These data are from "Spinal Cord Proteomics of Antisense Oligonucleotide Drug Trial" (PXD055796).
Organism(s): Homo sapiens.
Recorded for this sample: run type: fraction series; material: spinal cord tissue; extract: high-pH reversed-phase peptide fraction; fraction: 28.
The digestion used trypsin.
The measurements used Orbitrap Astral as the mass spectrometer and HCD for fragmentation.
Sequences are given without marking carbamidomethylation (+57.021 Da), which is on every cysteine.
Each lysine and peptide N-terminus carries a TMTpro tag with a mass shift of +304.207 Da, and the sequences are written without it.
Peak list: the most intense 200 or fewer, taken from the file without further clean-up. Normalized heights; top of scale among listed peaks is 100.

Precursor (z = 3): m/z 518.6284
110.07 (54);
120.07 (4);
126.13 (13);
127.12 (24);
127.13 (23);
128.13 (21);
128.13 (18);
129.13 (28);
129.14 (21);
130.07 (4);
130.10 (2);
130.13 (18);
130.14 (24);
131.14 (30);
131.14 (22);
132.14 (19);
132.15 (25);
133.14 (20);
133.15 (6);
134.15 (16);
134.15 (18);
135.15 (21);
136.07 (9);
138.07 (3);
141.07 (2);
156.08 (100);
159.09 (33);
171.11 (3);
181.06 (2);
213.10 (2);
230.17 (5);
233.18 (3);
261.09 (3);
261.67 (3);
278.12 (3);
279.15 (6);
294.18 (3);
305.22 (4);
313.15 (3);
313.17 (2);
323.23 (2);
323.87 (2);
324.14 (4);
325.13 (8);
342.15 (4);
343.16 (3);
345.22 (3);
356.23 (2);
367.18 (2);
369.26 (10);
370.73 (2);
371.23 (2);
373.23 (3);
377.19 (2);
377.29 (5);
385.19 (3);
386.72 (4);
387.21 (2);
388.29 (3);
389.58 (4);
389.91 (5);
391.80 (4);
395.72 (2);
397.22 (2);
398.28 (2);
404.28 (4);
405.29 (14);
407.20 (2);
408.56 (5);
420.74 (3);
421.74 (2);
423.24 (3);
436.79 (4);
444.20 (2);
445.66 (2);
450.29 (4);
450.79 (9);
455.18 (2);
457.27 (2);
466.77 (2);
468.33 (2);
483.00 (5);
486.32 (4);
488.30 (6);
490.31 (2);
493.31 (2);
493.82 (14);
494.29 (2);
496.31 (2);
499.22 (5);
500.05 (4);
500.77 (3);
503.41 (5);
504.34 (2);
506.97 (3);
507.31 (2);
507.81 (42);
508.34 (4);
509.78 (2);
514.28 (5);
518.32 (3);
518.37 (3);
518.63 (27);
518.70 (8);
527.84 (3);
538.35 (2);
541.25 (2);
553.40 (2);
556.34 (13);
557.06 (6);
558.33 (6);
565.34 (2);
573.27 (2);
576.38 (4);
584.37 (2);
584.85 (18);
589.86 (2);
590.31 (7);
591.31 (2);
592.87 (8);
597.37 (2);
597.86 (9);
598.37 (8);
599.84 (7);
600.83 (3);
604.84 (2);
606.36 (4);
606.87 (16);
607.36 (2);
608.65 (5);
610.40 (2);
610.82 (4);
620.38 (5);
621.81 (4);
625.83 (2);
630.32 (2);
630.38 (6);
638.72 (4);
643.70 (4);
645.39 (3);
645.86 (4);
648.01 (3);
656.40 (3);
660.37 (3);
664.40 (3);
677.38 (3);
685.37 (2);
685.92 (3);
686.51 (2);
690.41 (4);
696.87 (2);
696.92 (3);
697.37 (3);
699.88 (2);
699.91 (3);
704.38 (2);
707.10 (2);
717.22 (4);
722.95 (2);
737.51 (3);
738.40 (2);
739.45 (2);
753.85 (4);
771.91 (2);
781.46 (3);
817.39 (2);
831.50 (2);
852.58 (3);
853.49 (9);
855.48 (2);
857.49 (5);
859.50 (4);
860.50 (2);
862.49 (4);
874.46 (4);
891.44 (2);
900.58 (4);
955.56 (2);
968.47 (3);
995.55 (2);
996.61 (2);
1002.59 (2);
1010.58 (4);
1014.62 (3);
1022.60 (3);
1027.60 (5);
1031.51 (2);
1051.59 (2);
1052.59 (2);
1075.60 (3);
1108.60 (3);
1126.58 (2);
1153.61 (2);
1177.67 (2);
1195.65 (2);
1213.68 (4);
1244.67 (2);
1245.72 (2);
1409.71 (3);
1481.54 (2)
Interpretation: KYNPTWH (confidence 90%)
Modifications: only the fixed ones | Theoretical neutral mass: 1552.8647 Da | Error: -0.9 ppm | Cleavages seen: 6 of 6 | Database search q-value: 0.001 | Measured neutral mass: 1552.863 Da | Order not shown by the fragments: none
Fragment assignments:
  156.08 y1
  342.15 y2
  737.51 b1
  369.26 b1++
  900.58 b2
  450.79 b2++
  1014.62 b3
  507.81 b3++
  556.34 b4++
  606.87 b5++
  699.91 b6++
  138.07 y1-H2O
  324.14 y2-H2O
  213.10 y3-H2O++
  996.61 b3-H2O
  597.86 b5-H2O++
  518.63 precursor+++
  313.15 internal NPT
  367.18 internal PTW-H2O
  385.19 internal PTW
  110.07 H immonium
  136.07 Y immonium
  159.09 W immonium
  305.22 whole tag
  126.13 reporter
  127.12 reporter
  127.13 reporter
  128.13 reporter
  128.13 reporter
  129.13 reporter
  129.14 reporter
  130.13 reporter
  130.14 reporter
  131.14 reporter
  131.14 reporter
  132.14 reporter
  132.15 reporter
  133.14 reporter
  133.15 reporter
  134.15 reporter
  134.15 reporter
  135.15 reporter
  598.37 b5-H2O++ isotope